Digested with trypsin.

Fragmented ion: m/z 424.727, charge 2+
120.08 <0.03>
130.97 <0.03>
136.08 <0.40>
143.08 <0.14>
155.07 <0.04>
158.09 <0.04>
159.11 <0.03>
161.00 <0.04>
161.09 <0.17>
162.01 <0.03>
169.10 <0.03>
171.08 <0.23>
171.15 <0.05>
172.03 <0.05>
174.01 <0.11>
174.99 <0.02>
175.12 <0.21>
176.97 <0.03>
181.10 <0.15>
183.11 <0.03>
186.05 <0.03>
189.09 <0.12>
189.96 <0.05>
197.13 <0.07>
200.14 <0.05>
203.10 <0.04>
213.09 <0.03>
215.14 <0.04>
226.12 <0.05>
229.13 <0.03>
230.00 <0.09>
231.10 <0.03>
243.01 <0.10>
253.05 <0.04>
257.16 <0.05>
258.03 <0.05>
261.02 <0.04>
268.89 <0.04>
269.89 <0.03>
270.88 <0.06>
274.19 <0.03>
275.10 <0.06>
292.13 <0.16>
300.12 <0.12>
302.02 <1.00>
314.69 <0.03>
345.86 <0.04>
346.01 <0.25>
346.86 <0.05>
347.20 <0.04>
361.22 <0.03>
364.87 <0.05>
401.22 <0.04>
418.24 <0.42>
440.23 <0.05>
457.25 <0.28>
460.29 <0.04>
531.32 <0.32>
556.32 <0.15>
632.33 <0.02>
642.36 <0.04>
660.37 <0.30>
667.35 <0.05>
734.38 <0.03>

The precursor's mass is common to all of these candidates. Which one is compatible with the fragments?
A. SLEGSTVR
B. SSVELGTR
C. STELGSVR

Option C: STELGSVR. b and y ions with a match: 2 for A, 1 for B and 7 for C.

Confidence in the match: confident, 99%
Marked peaks: 158.09 y(1)-NH3 | 161.09 a(2) | 171.08 b(2)-H2O | 175.12 y(1) | 189.09 b(2) | 257.16 y(2)-NH3 | 274.19 y(2) | 300.12 b(3)-H2O | 361.22 y(3) | 401.22 y(4)-NH3 | 418.24 y(4) | 531.32 y(5) | 642.36 y(6)-H2O | 660.37 y(6)